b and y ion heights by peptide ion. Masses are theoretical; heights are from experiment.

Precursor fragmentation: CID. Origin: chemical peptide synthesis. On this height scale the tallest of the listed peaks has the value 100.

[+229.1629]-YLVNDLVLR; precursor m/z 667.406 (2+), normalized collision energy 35
288.203	3	y2+
365.216	6	y6++
387.271	2	y3+
393.234	16	b1+
500.355	96	y4+
506.318	16	b2+
605.386	12	b3+
615.382	3	y5+
719.429	4	b4+
729.425	9	y6+
828.494	14	y7+
834.456	100	b5+
941.578	22	y8+
947.540	16	b6+
1046.608	22	b7+
1159.692	14	b8+

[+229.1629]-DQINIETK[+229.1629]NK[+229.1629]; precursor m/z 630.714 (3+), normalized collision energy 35
345.197	49	b1+
376.276	17	y1+
424.292	11	y3++
473.256	40	b2+
474.816	100	y4++
490.319	29	y2+
539.337	29	y5++
586.340	23	b3+
595.879	17	y6++
652.901	26	y7++
700.383	57	b4+
709.443	37	y8++
757.933	29	b9++
773.472	100	y9++
813.467	20	b5+
847.577	9	y3+
942.509	40	b6+
948.624	11	y4+
1043.557	3	b7+
1077.667	11	y5+
1304.794	3	y7+

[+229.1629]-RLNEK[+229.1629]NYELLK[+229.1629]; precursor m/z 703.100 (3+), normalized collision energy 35
307.203	1	b3++
371.724	2	b4++
376.276	51	y1+
386.271	12	b1+
447.779	7	y5++
489.360	31	y2+
499.355	4	b2+
550.353	10	b5++
602.444	61	y3+
607.375	29	b6++
613.398	10	b3+
683.429	100	y7++
688.906	40	b7++
731.486	30	y4+
742.441	29	b4+
747.950	8	y8++
753.427	76	b8++
804.972	11	y9++
809.969	59	b9++
861.514	59	y10++
866.512	56	b10++
894.550	21	y5+
1008.593	10	y6+
1099.699	1	b5+
1213.742	2	b6+
1365.851	2	y7+
1505.848	2	b8+
1722.020	1	y10+
1732.016	1	b10+

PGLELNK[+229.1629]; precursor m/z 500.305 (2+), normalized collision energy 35
155.081	13	b2+
268.166	28	b3+
366.726	3	y4++
376.276	52	y1+
397.208	54	b4+
423.268	13	y5++
451.779	8	y6++
490.319	100	y2+
510.292	15	b5+
603.403	72	y3+
624.335	6	b6+
732.445	25	y4+
845.529	8	y5+
902.551	1	y6+